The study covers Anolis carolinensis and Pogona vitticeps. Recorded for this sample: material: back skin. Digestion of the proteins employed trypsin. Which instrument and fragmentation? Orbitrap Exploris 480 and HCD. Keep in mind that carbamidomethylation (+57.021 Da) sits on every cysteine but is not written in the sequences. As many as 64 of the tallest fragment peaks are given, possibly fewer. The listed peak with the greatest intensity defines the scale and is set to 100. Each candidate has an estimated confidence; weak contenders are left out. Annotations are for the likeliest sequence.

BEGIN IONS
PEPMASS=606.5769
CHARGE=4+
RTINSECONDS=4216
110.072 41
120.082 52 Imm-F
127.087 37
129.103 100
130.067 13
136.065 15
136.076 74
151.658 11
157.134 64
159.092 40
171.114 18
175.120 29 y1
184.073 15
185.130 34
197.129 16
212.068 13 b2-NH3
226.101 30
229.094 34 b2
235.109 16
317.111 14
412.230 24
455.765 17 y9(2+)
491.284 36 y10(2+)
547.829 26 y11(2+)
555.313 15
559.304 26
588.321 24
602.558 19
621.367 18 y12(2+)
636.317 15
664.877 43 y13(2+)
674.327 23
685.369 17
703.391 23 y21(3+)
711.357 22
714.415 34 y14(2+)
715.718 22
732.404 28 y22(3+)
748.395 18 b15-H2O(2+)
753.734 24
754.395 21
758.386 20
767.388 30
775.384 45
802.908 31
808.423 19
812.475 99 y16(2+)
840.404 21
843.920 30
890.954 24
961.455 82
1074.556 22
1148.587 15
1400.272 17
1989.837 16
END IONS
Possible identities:
#1 NNSGPDSKPVVSFIAGVTAPPGRR [fairly confident]
Mods: none; Precursor error: +2.8 ppm; Cleavages seen: 10 of 23; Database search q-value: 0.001; Source protein: Succinate--CoA ligase [ADP/GDP-forming] subunit alpha, mitochondrial (SUCLG1, A0A6J0VF83); Neutral mass: 2422.278 Da; Stretches of unproven order: G4-K8, P9-V10, G16-R23